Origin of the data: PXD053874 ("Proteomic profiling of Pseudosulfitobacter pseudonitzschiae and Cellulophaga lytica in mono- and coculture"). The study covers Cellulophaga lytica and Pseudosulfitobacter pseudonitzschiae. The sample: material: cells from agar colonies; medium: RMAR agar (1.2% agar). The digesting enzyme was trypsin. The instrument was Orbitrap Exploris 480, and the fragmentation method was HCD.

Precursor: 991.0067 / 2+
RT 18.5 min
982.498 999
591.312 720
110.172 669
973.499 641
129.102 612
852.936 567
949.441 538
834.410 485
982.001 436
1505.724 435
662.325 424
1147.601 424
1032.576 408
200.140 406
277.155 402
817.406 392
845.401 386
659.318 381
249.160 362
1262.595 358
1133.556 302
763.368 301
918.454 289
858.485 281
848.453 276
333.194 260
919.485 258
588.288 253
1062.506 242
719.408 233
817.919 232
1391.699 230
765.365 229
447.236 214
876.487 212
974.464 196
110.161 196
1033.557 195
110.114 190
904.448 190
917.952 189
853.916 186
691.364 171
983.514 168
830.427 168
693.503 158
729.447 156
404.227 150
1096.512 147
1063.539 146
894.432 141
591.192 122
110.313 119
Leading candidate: YLAKDKEAIDATGGTNWK (confidence 99%)
Modified residues: none; Molecular formula: C88H137N23O29; Calculated monoisotopic mass: 1979.9953 Da; Intensity explained: 65%; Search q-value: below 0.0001; Protein: Tryptophan 23-dioxygenase (Celly_1079, F0REV3); Location: 264-281; Taxon: Cellulophaga lytica; Residues whose order the peaks leave open: Y1-L2, G13-T15
Fragment assignments: 129.102 -> y1-H2O, 200.140 -> internal-AK, 249.160 -> a2, 277.155 -> b2, 333.194 -> y2, 447.236 -> y3, 588.288 -> y5-NH3, 591.312 -> b5, 662.325 -> y6, 719.408 -> b6, 763.368 -> y7, 817.406 -> y15 2+, 830.427 -> b7-H2O, 834.410 -> y8, 848.453 -> b7, 852.936 -> y16 2+, 917.952 -> b17 2+, 918.454 -> b17 2+ 13C, 919.485 -> b8, 949.441 -> y9, 982.001 -> p-H2O 2+, 982.498 -> p-NH3 2+, 1032.576 -> b9, 1062.506 -> y10, 1133.556 -> y11, 1147.601 -> b10, 1262.595 -> y12, 1505.724 -> y14